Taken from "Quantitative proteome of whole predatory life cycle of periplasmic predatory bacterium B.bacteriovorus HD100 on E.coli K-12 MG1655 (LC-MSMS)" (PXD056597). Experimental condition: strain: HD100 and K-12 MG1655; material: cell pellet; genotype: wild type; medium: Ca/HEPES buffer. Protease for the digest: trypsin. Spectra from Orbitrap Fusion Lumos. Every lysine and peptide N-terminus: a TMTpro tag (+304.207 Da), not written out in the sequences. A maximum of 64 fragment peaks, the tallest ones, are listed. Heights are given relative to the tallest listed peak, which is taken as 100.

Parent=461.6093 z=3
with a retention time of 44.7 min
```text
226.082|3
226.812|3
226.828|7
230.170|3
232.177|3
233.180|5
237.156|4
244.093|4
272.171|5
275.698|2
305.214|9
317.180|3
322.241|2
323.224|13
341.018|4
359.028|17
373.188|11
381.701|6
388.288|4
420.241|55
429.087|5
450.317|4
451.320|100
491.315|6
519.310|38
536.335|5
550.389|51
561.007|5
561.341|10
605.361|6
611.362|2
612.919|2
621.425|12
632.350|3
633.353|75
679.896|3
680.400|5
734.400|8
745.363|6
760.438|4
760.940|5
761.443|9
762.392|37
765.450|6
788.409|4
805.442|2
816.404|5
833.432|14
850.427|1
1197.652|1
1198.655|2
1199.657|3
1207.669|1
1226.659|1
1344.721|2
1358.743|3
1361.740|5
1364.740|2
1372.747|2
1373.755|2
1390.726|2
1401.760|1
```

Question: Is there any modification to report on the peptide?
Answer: Modifications to report: none.

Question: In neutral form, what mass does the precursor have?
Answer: The m/z less the proton mass (1.00728), all multiplied by 3, is 1381.806 Da.

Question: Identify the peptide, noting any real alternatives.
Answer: DVNEAVK
Chance of being right: 0.99

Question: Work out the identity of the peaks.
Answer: int NE-H2O at 226.08, int NE at 244.09, y2++ at 275.70, whole tag at 305.21, b1 at 420.24, y1 at 451.32, a2 at 491.32, b2 at 519.31, y2 at 550.39, a3 at 605.36, y3 at 621.43, b3 at 633.35, a4 at 734.40, b4-NH3 at 745.36, b4 at 762.39, a5 at 805.44, b5-NH3 at 816.40, b5 at 833.43

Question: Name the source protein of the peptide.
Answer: Large ribosomal subunit protein uL22 (rplV, Q6MJ19), residues 28 to 34.

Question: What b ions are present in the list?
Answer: b1, b2, b3, b4 and b5.